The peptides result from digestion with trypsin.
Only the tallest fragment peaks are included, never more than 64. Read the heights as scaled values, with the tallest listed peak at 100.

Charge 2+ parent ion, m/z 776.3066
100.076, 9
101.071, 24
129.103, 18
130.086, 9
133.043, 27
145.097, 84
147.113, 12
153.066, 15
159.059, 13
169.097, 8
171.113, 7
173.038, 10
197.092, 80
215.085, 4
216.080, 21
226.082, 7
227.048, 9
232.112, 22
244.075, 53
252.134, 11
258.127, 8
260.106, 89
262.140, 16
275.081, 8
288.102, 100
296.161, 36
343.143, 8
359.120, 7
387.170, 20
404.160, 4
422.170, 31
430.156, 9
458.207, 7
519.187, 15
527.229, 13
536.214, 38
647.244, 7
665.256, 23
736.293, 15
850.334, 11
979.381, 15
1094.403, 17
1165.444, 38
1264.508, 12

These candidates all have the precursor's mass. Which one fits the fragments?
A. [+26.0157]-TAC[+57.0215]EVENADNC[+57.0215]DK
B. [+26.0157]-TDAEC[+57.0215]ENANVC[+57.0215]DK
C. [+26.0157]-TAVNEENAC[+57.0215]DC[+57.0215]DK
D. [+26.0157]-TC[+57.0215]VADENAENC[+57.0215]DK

D, that is, [+26.0157]-TC[+57.0215]VADENAENC[+57.0215]DK.

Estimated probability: 0.90
Annotated peaks:
147.11: y1
262.14: y2
422.17: y3
536.21: y4
665.26: y5
736.29: y6
850.33: y7
979.38: y8
1094.40: y9
1165.44: y10
1264.51: y11
288.10: b2
387.17: b3
458.21: b4
129.10: y1-H2O
130.09: y1-NH3
404.16: y3-H2O
519.19: y4-NH3
647.24: y5-H2O
100.08: a1
260.11: a2
171.11: internal VA
275.08: internal NC[+57.0215]
359.12: internal DEN
430.16: internal ADEN
133.04: C(cam) immonium